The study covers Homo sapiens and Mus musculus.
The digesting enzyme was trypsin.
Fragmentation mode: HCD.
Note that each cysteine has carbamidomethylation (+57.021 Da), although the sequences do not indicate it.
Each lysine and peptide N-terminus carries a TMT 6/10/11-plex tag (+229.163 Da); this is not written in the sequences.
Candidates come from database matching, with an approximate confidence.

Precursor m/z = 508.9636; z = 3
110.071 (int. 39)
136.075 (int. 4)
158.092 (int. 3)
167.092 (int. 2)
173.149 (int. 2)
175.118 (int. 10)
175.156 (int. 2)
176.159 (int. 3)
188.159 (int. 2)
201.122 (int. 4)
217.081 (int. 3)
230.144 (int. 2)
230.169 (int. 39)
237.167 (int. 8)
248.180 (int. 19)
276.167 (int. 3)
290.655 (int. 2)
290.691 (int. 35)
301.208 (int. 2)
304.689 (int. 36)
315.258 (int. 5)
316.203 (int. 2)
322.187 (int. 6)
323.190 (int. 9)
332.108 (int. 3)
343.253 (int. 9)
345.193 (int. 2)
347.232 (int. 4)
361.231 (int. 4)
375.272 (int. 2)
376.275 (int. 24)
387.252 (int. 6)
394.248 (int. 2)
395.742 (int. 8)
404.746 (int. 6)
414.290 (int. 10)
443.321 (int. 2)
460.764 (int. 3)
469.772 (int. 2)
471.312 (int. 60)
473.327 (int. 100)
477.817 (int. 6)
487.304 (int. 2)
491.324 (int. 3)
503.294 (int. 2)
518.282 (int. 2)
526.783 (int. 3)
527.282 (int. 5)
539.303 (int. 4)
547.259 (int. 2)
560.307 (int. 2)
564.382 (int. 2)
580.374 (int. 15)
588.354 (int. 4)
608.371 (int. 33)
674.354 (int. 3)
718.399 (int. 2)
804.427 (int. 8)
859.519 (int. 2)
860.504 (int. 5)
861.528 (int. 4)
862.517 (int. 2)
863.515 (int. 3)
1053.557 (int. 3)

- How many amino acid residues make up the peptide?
  10 residues long.

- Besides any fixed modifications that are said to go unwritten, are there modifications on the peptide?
  None to report.

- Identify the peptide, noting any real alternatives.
  LAGHLSEDPK, 99%

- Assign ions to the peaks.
  473.327 = y2; 471.312 = b3; 230.169 = tag ion; 110.071 = H immonium; 304.689 = b4++; 608.371 = b4; 376.275 = y1; 580.374 = a4; 414.290 = b2; 343.253 = b1; 395.742 = b6-H2O++; 804.427 = y5; 237.167 = y2++; 404.746 = b6++; 315.258 = a1; 588.354 = y3; 361.231 = b5++; 201.122 = int LS; 217.081 = int SE; 526.783 = b8++; 332.108 = int SED; 443.321 = a3

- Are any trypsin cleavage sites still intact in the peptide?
  None present.